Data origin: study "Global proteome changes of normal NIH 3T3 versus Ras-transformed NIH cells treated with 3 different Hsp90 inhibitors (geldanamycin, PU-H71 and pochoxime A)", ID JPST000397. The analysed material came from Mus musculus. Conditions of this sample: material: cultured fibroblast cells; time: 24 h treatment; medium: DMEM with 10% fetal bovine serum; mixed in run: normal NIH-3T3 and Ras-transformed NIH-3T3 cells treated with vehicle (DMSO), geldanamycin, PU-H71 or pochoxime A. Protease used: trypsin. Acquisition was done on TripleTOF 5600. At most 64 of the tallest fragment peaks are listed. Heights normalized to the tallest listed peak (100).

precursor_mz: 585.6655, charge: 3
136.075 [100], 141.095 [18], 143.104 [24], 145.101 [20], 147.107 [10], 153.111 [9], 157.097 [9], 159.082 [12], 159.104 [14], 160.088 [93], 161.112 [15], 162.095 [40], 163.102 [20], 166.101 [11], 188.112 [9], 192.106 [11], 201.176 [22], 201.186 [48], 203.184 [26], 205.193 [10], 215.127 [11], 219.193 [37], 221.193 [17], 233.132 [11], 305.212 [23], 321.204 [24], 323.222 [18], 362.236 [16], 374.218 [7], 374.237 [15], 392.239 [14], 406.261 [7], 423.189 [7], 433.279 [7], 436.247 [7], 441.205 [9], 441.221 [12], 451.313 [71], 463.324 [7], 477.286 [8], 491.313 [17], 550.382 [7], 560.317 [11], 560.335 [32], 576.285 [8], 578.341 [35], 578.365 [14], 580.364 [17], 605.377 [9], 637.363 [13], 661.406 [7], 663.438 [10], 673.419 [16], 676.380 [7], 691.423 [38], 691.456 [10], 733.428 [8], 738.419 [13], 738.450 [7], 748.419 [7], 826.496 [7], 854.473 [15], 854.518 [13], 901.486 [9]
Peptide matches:
1. [+304.2054]-SVSLYYTGEK[+304.2054] (prob. 0.99)
Modifications: an iTRAQ 8-plex tag on the N-terminus and an iTRAQ 8-plex tag on K10; Elemental formula: C66[13C]14H127N17[15N]2O24; Calculated monoisotopic mass: 1753.9712 Da; Precursor error: +2.0 ppm; Bonds covered: 8 of 9; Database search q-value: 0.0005; Order not fixed by the main ion series: T7-G8
Labelled peaks: y1 (451.313), y2 (580.364), y4 (738.419), y5 (901.486), b1 (392.239), b2 (491.313), b3 (578.341), b4 (691.423), b5 (854.473), b3-H2O (560.335), b4-H2O (673.419), a2 (463.324), a5 (826.496), imm Y (136.075), tag ion (305.212)